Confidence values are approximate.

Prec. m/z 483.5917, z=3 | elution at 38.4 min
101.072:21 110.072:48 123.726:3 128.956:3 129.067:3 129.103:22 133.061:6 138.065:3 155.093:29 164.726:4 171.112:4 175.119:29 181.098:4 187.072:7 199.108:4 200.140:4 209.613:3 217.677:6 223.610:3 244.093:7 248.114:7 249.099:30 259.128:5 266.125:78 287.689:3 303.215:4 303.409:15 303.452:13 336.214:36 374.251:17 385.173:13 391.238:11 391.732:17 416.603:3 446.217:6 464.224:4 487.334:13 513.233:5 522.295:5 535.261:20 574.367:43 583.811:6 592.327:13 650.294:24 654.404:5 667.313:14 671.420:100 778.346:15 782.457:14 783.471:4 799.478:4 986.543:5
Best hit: HQPTADQPSLAKR
Conf.: 0.99
Modified residues: none | Formula: C61H101N21O20 | Calculated mass: 1447.7532 Da | Intensity explained: 81% | Protein: Exosome complex component 10 homolog (Dvir\GJ23053, B4M173) | Protein positions: 739-751 | Protein's organism: Drosophila virilis | Residues whose order the peaks leave open: H1-Q2, P3-T4
Ion assignments: {"y1": 175.119, "y2": 303.215, "y3": 374.251, "y4": 487.334, "y5": 574.367, "y5^2+": 287.689, "y6": 671.420, "y6^2+": 336.214, "y7": 799.478, "y11^2+": 592.327, "b2": 266.125, "b4": 464.224, "b5": 535.261, "b6": 650.294, "b7": 778.346, "y7-NH3": 782.457, "y7-H2O^2+": 391.238, "y7-NH3^2+": 391.732, "y11-NH3^2+": 583.811, "b2-H2O": 248.114, "b2-NH3": 249.099, "b4-H2O": 446.217, "b4-H2O^2+": 223.610, "b5-H2O^2+": 259.128, "internal PT-CO": 171.112, "internal PT-H2O": 181.098, "internal AD": 187.072, "internal PT": 199.108, "internal AK": 200.140, "internal DQ": 244.093, "internal PTAD": 385.173, "internal PTADQ": 513.233, "imm Q": 101.072, "imm H": 110.072}

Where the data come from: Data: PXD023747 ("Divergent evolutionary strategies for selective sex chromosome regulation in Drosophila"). Sample origin: Drosophila virilis. The sample: treatment: FLAG pull-down of MSL2vir-FLAG; extract: anti-FLAG affinity purification, on-bead tryptic digest. Proteins were subjected to digestion with trypsin. Which instrument and fragmentation? Q Exactive HF and HCD.